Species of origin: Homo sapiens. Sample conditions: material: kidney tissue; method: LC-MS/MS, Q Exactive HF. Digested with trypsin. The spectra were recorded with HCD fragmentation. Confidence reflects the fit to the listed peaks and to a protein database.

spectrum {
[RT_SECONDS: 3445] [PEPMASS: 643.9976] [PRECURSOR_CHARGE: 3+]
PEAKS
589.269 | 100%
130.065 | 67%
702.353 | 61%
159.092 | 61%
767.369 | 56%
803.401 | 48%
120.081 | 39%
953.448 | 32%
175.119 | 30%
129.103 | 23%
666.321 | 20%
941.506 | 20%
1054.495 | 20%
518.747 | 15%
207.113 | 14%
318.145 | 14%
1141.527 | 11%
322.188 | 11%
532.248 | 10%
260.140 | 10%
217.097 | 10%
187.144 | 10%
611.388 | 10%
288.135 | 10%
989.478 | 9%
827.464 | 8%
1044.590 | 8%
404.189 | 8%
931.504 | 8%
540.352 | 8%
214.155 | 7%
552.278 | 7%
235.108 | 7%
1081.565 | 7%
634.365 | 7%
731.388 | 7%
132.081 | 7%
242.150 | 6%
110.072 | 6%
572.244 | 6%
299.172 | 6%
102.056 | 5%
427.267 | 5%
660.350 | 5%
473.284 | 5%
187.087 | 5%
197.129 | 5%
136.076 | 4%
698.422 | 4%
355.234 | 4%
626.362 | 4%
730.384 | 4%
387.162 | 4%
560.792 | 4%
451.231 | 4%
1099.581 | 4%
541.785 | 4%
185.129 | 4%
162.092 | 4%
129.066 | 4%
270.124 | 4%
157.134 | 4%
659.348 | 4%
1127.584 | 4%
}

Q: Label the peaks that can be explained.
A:
m/z 175.119: y1
m/z 404.189: y3
m/z 532.248: y4
m/z 589.269: y5
m/z 702.353: y6
m/z 803.401: y7
m/z 989.478: y8
m/z 427.267: b4
m/z 540.352: b5
m/z 611.388: b6
m/z 698.422: b7
m/z 827.464: b8
m/z 941.506: b9
m/z 1127.584: b10
m/z 387.162: y3-NH3
m/z 572.244: y5-NH3
m/z 157.134: int. LA-CO
m/z 185.129: int. LA
m/z 260.140: int. WT-CO
m/z 270.124: int. WT-H2O
m/z 288.135: int. WT
m/z 299.172: int. QGL
m/z 355.234: int. GLLA
m/z 102.056: immonium E
m/z 159.092: immonium W

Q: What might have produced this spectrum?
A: KQGLLASENWTLGQNDR
Match confidence: confident, 99%

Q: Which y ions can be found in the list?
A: y1, y3, y4, y5, y6, y7 and y8.

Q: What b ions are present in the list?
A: b4, b5, b6, b7, b8, b9 and b10.

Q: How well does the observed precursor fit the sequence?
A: The calculated m/z is 643.9974, so the error is +0.3 ppm.

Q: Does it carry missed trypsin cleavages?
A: The chain stayed uncut after K1, which makes 1.